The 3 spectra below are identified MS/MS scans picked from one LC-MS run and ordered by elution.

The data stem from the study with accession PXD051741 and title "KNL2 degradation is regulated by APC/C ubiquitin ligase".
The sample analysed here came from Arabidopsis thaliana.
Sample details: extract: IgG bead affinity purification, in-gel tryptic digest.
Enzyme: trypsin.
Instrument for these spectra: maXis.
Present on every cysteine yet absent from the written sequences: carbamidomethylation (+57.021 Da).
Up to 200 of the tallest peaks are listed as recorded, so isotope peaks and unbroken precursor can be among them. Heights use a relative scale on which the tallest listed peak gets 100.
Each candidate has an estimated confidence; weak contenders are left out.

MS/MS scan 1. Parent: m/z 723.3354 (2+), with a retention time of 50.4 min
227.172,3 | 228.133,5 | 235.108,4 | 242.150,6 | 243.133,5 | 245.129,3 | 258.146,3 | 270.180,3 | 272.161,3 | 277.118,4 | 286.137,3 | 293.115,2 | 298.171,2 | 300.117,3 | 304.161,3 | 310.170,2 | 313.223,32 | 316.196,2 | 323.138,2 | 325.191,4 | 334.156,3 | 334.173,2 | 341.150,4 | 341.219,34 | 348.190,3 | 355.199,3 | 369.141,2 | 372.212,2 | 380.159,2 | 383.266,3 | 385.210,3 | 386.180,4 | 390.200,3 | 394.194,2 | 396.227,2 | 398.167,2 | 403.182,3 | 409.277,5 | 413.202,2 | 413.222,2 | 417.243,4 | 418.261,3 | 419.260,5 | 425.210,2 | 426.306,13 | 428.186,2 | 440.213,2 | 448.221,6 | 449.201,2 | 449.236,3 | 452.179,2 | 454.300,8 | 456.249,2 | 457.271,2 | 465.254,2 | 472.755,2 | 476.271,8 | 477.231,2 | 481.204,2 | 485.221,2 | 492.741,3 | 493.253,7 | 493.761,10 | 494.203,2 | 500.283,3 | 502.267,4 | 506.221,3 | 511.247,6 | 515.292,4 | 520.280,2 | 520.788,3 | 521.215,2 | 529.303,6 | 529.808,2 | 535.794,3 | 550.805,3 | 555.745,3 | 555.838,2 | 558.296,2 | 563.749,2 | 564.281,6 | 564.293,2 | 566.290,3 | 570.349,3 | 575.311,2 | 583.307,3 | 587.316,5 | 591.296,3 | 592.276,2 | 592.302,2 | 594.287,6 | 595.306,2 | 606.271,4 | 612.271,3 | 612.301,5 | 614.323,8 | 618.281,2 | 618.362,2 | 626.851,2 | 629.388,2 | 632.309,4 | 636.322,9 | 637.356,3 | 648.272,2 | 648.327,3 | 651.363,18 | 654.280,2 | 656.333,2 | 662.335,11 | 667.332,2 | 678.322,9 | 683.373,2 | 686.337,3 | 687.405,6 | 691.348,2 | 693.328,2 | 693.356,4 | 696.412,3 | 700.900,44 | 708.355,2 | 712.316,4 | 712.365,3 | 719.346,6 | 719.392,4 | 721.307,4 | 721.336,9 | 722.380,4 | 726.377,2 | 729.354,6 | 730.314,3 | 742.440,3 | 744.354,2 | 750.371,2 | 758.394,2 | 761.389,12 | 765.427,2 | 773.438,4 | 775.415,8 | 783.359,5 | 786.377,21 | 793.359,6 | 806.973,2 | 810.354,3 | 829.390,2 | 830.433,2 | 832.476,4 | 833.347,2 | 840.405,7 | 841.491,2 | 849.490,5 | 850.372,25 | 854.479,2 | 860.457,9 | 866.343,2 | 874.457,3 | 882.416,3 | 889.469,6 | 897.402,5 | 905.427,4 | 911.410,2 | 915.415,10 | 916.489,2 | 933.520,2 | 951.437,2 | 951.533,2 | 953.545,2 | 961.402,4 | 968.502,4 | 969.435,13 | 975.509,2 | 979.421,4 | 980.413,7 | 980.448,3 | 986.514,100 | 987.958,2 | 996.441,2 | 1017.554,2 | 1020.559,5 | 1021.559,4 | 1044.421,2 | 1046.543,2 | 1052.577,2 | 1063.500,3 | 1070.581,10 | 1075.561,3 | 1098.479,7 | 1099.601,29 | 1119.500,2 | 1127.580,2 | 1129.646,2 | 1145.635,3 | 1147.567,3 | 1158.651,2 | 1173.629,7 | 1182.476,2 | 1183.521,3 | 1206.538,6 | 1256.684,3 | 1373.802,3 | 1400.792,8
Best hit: SFLEWM(+15.99)SDSISK, 90%
Chemical formula: C64H96N14O22S; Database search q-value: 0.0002; Order not shown by the fragments: S1-F2, S7-K12
What each peak is: b2 = 235.108 | b3 = 348.190 | b4 = 477.231 | y8^2 = 485.221 | y6 = 636.322 | y7 = 783.359 | b6 = 810.354 | y8-18 = 951.437 | y8 = 969.435 | y9 = 1098.479 | y10-64 = 1147.567

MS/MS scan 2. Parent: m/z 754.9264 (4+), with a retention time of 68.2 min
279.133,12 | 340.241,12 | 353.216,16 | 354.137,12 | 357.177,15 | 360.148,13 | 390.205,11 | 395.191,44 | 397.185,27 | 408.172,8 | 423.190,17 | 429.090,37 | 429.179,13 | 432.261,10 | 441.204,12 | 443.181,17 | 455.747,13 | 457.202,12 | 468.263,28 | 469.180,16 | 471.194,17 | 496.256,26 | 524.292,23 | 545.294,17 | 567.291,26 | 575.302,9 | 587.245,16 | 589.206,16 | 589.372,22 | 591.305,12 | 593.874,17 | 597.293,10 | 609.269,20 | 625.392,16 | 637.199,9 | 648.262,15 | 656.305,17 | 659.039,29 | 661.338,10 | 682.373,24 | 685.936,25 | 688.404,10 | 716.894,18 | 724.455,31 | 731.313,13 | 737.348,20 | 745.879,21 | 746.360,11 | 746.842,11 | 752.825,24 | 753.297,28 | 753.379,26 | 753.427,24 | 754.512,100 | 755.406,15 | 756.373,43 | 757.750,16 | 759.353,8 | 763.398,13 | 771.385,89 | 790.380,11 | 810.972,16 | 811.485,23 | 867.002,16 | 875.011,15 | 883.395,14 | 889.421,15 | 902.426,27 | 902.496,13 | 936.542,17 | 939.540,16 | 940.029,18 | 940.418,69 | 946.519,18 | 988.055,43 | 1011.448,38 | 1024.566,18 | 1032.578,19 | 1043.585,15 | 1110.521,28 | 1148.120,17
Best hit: SPLLTLVSSGSPEQSYAILSHLHLLVVR, 90%
Chemical formula: C137H226N36O40; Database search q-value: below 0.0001; Order not shown by the fragments: S1-L6, S9-S11, S15-Y16, A17-I18, L19-R28
What each peak is: y10^2 = 593.874 | b6 = 625.392 | y17^3 = 659.039 | y12^2 = 685.936 | b7 = 724.455 | y14^2 = 810.972 | b8 = 811.485 | y15^2 = 875.011 | y16^2 = 939.540 | y17^2 = 988.055 | b11-18 = 1024.566

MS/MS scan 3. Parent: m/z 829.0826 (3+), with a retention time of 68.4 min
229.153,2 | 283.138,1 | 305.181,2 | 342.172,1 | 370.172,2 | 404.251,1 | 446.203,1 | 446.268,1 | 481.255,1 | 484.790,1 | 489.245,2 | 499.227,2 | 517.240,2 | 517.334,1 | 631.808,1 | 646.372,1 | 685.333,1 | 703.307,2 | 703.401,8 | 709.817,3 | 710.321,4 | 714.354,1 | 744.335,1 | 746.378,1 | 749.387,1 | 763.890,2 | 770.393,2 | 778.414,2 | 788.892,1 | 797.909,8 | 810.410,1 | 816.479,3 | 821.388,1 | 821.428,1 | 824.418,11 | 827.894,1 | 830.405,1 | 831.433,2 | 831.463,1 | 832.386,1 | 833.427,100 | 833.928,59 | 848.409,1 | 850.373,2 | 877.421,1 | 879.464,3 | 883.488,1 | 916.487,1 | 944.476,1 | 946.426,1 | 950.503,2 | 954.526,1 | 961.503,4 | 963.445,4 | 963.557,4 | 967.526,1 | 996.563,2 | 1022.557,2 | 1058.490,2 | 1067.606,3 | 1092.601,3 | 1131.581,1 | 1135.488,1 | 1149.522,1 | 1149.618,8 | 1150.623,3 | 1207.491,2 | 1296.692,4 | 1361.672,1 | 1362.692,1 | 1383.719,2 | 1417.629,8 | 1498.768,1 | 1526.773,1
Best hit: GKEGEGVLLLAPWEEYFM(+15.99)SSVK, 90%
Chemical formula: C114H173N25O35S; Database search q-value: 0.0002; Order not shown by the fragments: G1-L8, P12-W13, F17-K22
What each peak is: y2-17 = 229.153 | y11^2 = 709.817 | y11^2 13C = 710.321 | y6 = 714.354 | b8 = 770.393 | y7 = 877.421 | b9 = 883.488 | b10 = 996.563 | b11 = 1067.606 | y9 = 1135.488